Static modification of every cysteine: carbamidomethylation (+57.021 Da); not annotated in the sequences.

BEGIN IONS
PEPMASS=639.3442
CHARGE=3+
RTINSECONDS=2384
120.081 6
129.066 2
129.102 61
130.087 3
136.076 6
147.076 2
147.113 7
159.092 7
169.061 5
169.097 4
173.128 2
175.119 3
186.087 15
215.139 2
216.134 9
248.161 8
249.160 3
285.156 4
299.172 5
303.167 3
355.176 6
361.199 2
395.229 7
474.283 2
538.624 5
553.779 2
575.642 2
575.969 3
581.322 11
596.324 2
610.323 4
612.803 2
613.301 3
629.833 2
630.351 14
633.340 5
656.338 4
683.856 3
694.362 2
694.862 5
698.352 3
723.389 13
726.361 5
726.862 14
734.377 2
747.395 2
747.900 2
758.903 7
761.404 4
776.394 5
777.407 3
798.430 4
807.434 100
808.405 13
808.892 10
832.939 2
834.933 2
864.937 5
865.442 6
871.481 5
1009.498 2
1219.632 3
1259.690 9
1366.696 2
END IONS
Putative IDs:
- SSKPAWPTWRNPIFTK	almost certain
Modified residues: none | Explained intensity: 66% | Cleavages seen: 9 of 15 | Observed mass: 1915.011 Da
Assignments: y13²⁺ 807.434, y1-H2O 129.102, y10²⁺ 630.351, y11²⁺ 723.389, y14³⁺ 581.322, y10 1259.690, internal SK 216.134, y2 248.161, immonium W 159.092, y1 147.113, y12²⁺ 758.903, y3 395.229, internal PAW 355.176, immonium F 120.081, parent-H2O³⁺ 633.340, y13³⁺ 538.624, y14²⁺ 871.481, y13-H2O²⁺ 798.430, b3-H2O 285.156, internal PA 169.097, b13²⁺ 761.404, b11²⁺ 656.338, b3 303.167, y1-NH3 130.087, b14²⁺ 834.933, a2 147.076

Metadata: Sample conditions: run type: standard. Fragmentation = HCD. Origin: chemical peptide synthesis.